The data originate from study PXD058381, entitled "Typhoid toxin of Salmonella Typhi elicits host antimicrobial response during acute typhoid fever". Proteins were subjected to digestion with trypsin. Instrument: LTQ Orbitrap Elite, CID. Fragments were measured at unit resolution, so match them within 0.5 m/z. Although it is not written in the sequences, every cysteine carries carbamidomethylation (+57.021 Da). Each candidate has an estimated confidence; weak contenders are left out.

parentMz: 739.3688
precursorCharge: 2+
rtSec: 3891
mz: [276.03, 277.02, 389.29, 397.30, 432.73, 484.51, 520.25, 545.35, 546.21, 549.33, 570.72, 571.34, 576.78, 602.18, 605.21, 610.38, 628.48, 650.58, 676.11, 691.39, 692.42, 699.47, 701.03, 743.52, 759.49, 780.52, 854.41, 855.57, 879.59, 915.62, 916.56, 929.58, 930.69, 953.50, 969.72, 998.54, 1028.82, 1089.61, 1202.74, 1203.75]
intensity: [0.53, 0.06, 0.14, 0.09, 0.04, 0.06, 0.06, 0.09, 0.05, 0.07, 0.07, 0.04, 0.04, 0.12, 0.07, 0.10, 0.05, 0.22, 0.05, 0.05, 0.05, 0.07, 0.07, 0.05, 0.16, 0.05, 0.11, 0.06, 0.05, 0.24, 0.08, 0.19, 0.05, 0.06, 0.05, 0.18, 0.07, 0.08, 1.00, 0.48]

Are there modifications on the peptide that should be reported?
None.

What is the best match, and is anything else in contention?
YGQTIRPICLPC (very high)

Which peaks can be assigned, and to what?
y2 (276.03), y3 (389.29), y4 (549.33), y6 (759.49), y7 (915.62), b8 (929.58), b9 (1089.61), b10 (1202.74), b10²⁺ (602.18), b11²⁺ (650.58), b5-H2O (545.35), a6 (691.39), y7 iso1 (916.56), b8 iso1 (930.69), b10 iso1 (1203.75)